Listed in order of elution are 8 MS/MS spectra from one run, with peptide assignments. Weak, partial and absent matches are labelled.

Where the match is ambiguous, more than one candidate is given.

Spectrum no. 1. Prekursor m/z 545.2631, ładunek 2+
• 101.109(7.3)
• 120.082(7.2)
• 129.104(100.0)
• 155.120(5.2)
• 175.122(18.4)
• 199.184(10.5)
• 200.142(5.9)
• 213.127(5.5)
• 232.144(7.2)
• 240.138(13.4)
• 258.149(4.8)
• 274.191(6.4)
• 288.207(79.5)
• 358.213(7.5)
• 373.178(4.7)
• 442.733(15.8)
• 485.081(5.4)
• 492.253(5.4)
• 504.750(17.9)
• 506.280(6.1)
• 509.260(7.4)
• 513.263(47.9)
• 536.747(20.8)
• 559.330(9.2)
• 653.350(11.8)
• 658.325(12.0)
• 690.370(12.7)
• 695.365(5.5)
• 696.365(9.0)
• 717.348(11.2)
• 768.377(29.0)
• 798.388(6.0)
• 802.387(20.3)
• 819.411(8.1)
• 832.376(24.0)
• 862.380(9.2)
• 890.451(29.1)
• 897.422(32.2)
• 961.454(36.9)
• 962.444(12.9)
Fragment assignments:
- 175.122: y(1) +R
- 717.348: y(5)
- 832.376: y(6) +D
- 258.149: b(2) +KE
- 373.178: b(3) +D
- 506.280: y(4)-CH4SO
- 653.350: y(5)-CH4SO
- 768.377: y(6)-CH4SO
- 897.422: y(7)-CH4SO
- 240.138: b(2)-H2O
- 101.109: a(1)
- 513.263: precursor-CH4SO^2+
- 536.747: precursor-NH3^2+
- 120.082: immonium F
Proposed peptide: KEDFM[Oxidation]TFR
Match confidence: probable
Error: +14.3 ppm; Protein match: Uncharacterized protein (RAK27_07450, A0AAW9JSA0); Residues: 25-32

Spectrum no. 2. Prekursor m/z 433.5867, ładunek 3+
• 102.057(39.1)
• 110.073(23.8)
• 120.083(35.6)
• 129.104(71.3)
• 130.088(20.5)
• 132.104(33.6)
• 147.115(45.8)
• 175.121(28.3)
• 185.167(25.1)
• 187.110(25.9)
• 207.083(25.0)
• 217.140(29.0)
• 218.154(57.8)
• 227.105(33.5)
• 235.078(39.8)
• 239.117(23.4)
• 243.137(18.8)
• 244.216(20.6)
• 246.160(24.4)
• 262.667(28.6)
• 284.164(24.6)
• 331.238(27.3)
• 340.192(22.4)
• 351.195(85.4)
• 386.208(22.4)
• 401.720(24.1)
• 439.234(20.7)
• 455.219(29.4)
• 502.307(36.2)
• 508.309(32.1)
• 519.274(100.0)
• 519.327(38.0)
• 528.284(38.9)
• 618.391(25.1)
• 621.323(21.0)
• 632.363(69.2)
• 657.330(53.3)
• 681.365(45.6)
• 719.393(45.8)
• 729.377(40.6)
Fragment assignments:
- 147.115: y(1) +K
- 218.154: y(2) +A
- 331.238: y(3) +I
- 618.391: y(6) +VST
- 439.234: b(4)
- 681.365: b(6) +LE
- 129.104: y(1)-H2O
- 130.088: y(1)-NH3
- 102.057: immonium E
- 110.073: immonium H
Proposed peptide: LTHSLEVSTIAK
Match confidence: favoured
Not ruled out: LTHSIEVSTIAK [outside chance]
The sequence fits with Ile and with Leu.

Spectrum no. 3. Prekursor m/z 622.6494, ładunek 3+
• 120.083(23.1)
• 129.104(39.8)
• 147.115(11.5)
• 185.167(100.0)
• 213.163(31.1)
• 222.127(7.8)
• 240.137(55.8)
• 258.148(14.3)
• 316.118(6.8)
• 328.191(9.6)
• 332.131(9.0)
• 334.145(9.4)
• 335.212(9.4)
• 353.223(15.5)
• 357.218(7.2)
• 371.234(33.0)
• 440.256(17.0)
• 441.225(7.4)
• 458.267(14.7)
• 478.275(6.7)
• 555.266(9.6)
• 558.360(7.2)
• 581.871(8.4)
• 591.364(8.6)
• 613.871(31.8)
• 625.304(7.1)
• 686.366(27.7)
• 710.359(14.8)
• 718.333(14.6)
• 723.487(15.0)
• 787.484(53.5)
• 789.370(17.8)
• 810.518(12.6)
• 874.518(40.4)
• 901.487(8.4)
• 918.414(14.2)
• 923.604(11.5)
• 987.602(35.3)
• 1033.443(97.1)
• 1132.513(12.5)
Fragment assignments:
- 147.115: y(1) +K
- 901.487: y(8)
- 625.304: y(12)^2+
- 710.359: y(14)^2+ +GI
- 334.145: b(3) +ADF
- 129.104: y(1)-H2O
- 258.148: y(2)-H2O
- 120.083: immonium F
Proposed peptide: ADFIGIGM[Oxidation]GSPGTVDREK
Match confidence: probable
Error: +14.7 ppm; Protein match: Glucokinase (RAK27_06255, A0AAW9JSJ6); Residues: 63-80
Likely interfering peptide: LVDEAYNYMK (2+), giving b(2) 213.163, b(3) 328.191, y(3) 441.225, y(4) 555.266, y(5) 718.333, y(6) 789.370, y(7) 918.414, y(8) 1033.443, y(9) 1132.513

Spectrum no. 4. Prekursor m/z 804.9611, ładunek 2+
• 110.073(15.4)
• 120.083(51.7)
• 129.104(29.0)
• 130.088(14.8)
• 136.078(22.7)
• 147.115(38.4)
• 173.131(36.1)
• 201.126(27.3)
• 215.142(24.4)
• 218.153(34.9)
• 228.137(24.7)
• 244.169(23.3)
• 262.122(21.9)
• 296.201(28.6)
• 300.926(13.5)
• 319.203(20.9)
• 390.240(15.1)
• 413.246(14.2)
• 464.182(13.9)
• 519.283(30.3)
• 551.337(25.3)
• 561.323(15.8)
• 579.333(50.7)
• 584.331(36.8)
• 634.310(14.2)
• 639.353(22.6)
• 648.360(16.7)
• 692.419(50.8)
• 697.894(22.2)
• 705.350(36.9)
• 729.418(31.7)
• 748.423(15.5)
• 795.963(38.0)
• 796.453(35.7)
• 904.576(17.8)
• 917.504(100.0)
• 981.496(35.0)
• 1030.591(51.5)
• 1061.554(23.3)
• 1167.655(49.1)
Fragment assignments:
- 147.115: y(1) +K
- 218.153: y(2) +A
- 319.203: y(3) +T
- 390.240: y(4) +A
- 519.283: y(5) +E
- 634.310: y(6) +D
- 705.350: y(7) +A
- 917.504: y(9) +LV
- 1030.591: y(10) +I
- 1167.655: y(11) +H
- 584.331: y(11)^2+
- 648.360: y(12)^2+ +Q
- 697.894: y(13)^2+ +V
- 748.423: y(14)^2+ +T
- 215.142: b(2) +LT
- 579.333: b(5) +VQH
- 692.419: b(6) +I
- 904.576: b(8) +LV
- 129.104: y(1)-H2O
- 130.088: y(1)-NH3
- 201.126: y(2)-NH3
- 639.353: y(12)-H2O^2+
- 296.201: b(3)-H2O
- 561.323: b(5)-H2O
- 551.337: a(5)
- 795.963: precursor-H2O^2+
- 796.453: precursor-NH3^2+
- 228.137: internal VQ
- 110.073: immonium H
Proposed peptide: LTVQHILVADEATAK
Match confidence: secure
Error: +12.0 ppm; Protein match: Foldase protein PrsA (prsA, A0AAW9K647); Residues: 139-153

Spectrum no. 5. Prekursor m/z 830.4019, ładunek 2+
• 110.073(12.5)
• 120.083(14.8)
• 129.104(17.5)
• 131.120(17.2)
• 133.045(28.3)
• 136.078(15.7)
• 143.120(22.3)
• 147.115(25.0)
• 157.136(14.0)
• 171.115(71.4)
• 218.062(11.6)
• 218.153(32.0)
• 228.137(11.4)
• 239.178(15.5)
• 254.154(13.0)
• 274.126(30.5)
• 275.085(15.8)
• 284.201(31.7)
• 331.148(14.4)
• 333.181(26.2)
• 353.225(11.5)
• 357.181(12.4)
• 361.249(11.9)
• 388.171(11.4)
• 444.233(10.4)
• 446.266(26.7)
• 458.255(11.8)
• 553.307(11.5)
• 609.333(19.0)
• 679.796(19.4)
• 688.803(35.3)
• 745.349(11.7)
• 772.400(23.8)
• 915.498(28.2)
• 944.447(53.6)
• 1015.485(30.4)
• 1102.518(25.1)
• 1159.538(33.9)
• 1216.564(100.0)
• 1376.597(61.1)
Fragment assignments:
- 147.115: y(1) +K
- 218.153: y(2) +A
- 333.181: y(3) +D
- 446.266: y(4) +L
- 609.333: y(5) +Y
- 772.400: y(6) +Y
- 944.447: y(8) +GD
- 1015.485: y(9) +A
- 1102.518: y(10) +S
- 1159.538: y(11) +G
- 1216.564: y(12) +G
- 1376.597: y(13) +C[Carbamidomethyl]
- 688.803: y(13)^2+
- 745.349: y(14)^2+ +I
- 171.115: b(2) +VA
- 284.201: b(3) +I
- 444.233: b(4) +C[Carbamidomethyl]
- 129.104: y(1)-H2O
- 679.796: y(13)-H2O^2+
- 143.120: a(2)
- 218.062: internal C[Carbamidomethyl]G
- 274.126: internal IC[Carbamidomethyl]
- 275.085: internal C[Carbamidomethyl]GG
- 331.148: internal IC[Carbamidomethyl]G
- 388.171: internal IC[Carbamidomethyl]GG
- 133.045: immonium C(cam)
- 136.078: immonium Y
Proposed peptide: VAIC[Carbamidomethyl]GGSAGDYYLDAK
Match confidence: secure
Error: +17.0 ppm; Protein match: GTP cyclohydrolase 1 type 2 homolog (RAK27_04765, A0AAW9JWE0); Residues: 287-302

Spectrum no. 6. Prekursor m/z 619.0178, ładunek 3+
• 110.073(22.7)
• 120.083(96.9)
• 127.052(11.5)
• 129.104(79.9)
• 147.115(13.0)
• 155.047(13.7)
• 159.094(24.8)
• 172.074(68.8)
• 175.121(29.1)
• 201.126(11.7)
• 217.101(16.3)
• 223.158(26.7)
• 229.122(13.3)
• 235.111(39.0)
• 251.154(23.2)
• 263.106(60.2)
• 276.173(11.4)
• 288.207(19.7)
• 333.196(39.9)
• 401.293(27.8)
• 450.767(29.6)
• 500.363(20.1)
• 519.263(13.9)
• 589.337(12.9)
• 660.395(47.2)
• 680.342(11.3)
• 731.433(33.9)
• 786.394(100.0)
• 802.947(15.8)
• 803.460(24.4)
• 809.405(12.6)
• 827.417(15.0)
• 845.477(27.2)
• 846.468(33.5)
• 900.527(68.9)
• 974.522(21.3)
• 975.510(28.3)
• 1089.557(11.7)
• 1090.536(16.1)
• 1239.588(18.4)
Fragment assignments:
- 175.121: y(1) +R
- 276.173: y(2) +T
- 589.337: y(5) +EAL
- 900.527: y(8) +PTI
- 450.767: y(8)^2+
- 802.947: y(14)^2+
- 251.154: b(2) +HI
- 680.342: b(6)
- 827.417: b(7) +F
- 809.405: b(7)-H2O
- 223.158: a(2)
- 110.073: immonium H
- 120.083: immonium F
Proposed peptide: HIQEATFKPTIEALTR
Match confidence: probable
Error: +17.0 ppm; Protein match: Glycine--tRNA ligase beta subunit (glyS, A0AAW9K0B3); Residues: 574-589
Likely interfering peptide: FDENAC[Carbamidomethyl]VIIR (2+), giving b(2) 263.106, y(2) 288.207, y(3) 401.293, y(4) 500.363, y(5) 660.395, y(6) 731.433, y(7) 845.477, y(8) 974.522, y(9) 1089.557

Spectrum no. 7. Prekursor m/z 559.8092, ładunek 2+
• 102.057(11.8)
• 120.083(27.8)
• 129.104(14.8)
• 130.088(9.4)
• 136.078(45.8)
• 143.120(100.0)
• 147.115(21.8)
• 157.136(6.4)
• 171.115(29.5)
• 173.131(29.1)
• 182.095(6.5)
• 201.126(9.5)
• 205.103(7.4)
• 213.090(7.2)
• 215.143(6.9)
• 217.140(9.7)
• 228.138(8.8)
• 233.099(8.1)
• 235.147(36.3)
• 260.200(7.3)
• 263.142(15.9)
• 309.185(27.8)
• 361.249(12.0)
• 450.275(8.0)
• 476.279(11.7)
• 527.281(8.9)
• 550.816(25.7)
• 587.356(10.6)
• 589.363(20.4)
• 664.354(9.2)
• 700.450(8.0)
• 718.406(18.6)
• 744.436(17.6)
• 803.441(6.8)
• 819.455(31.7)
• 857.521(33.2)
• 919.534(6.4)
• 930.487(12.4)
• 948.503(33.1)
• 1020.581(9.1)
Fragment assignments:
- 147.115: y(1) +K
- 260.200: y(2) +L
- 361.249: y(3) +T
- 476.279: y(4) +D
- 589.363: y(5) +L
- 718.406: y(6) +E
- 819.455: y(7) +T
- 948.503: y(8) +E
- 171.115: b(2) +GI
- 129.104: y(1)-H2O
- 130.088: y(1)-NH3
- 930.487: y(8)-H2O
- 143.120: a(2)
- 215.143: internal TL
- 102.057: immonium E
Proposed peptide: GIETELDTLK
Match confidence: secure
Error: +15.3 ppm; Protein match: Septation ring formation regulator EzrA (ezrA, A0AAW9JUH8); Residues: 353-362

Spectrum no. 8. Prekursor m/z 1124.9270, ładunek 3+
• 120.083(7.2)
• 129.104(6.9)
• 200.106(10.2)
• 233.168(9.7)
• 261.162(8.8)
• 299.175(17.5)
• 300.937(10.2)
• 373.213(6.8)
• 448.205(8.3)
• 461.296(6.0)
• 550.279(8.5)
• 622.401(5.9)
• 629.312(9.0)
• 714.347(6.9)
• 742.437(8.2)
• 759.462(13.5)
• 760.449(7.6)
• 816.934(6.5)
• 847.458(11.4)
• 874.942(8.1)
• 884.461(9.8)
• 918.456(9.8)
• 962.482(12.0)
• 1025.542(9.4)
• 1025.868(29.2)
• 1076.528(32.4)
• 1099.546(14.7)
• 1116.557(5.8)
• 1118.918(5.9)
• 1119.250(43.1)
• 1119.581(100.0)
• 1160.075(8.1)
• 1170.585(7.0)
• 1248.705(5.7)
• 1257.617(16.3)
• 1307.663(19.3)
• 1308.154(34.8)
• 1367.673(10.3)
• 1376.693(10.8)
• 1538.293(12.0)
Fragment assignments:
- 847.458: y(8)
- 962.482: y(9) +D
- 1099.546: y(10) +H
- 550.279: y(10)^2+
- 1170.585: y(11) +A
- 1257.617: y(12) +S
- 629.312: y(12)^2+
- 1307.663: y(25)^2+
- 1025.542: y(29)^3+
- 200.106: b(2) +QA
- 299.175: b(3) +V
- 622.401: b(6) +PLI
- 759.462: b(7) +H
- 1367.673: y(26)-NH3^2+
- 742.437: b(7)-NH3
- 1118.918: precursor-H2O^3+
- 1119.250: precursor-NH3^3+
- 461.296: internal PLIH
- 1025.868: y(29)^3+ isotope
- 1119.581: precursor-NH3^3+ isotope
- 1308.154: y(25)^2+ isotope
Proposed peptide: QAVPLIHPQAPLVGTGMEYISAHDSGAALIC[Carbamidomethyl]R
Match confidence: probable
Error: +14.0 ppm; Protein match: DNA-directed RNA polymerase subunit beta (rpoB, A0AAW9JRT0); Residues: 653-684

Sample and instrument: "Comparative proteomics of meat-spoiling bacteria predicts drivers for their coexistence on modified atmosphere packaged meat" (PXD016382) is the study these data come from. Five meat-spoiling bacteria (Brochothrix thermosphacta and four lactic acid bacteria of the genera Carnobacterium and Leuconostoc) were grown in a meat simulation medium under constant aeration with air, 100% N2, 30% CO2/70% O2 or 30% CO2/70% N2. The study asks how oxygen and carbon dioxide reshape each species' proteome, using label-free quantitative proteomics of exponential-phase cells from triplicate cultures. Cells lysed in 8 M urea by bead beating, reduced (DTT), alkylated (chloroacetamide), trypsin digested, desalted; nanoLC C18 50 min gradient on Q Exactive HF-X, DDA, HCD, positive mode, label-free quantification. Conditions of this sample: material: bacterial cells; medium: meat simulation medium; time: exponential growth phase. The protein sample was treated with trypsin for digestion. Fragmentation: HCD; instrument: Q Exactive HF-X.